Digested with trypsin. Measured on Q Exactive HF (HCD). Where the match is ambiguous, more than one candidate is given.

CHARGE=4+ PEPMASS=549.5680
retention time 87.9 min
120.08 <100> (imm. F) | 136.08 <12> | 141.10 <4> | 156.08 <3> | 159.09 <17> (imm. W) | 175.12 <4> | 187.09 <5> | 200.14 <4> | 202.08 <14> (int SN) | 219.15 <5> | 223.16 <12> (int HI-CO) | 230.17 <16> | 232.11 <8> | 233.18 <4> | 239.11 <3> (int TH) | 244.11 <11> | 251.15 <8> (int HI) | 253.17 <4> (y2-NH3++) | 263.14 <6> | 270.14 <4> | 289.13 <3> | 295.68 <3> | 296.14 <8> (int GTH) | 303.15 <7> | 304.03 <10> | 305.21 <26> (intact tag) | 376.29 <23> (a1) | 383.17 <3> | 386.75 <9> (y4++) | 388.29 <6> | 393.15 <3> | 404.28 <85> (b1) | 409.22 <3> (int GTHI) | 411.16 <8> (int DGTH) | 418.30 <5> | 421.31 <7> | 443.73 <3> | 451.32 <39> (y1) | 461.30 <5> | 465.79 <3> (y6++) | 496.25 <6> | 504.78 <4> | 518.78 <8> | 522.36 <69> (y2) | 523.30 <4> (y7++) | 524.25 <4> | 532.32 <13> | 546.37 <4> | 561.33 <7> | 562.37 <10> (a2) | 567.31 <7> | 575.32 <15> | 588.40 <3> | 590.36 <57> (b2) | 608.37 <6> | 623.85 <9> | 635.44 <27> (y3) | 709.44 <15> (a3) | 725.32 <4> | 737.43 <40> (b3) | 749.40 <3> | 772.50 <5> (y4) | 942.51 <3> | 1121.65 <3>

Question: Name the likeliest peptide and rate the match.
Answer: (tmtpro)-VWFVSNIDGTHIAK(tmtpro)
Probability correct: 0.99

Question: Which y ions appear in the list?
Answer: y1, y2, y3, y4, y6 and y7.

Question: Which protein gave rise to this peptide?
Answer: Glucose-6-phosphate isomerase (Gpi, Q6P6V0), residues 181 to 194.

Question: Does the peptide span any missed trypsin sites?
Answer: None present.